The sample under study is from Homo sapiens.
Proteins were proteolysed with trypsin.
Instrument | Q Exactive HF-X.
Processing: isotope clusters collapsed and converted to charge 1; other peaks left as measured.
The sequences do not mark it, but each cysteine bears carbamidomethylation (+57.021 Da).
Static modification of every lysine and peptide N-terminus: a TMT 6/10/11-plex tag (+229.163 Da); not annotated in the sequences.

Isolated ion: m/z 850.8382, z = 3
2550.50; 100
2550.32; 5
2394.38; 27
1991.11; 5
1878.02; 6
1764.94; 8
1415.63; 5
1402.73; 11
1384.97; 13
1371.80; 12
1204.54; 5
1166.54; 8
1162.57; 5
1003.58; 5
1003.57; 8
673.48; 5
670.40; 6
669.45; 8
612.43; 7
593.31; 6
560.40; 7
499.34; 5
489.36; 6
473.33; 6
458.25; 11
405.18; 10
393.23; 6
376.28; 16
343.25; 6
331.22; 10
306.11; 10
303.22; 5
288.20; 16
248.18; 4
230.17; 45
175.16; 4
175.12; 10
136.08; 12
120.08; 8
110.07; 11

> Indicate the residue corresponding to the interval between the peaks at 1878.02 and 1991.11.
They sit 113.09 apart, and that matches leucine or isoleucine (L/I) (residue mass 113.08).

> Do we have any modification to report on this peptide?
The answer is no.

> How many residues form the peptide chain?
Its length is 16 residues.

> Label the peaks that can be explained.
y1	376.28
y2	489.36
y3	560.40
y4	673.48
y8	1384.97
b1	393.23
b3	593.31
b8	1166.54
b11	1764.94
b12	1878.02
b13	1991.11
precursor	2550.50
imm(Y)	136.08
intact tag	230.17

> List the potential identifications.
YAELSEEDLKQLLALK
Estimated confidence: very high, 99%

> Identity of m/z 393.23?
The ion b1 accounts for m/z 393.23: the first residue (Y), charge 1+.

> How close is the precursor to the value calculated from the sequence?
That is an error of +0.1 ppm, since the calculated m/z is 850.8381.

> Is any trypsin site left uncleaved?
Count: 1. Location: after K10.

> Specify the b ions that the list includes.
b1, b3, b8, b11, b12 and b13.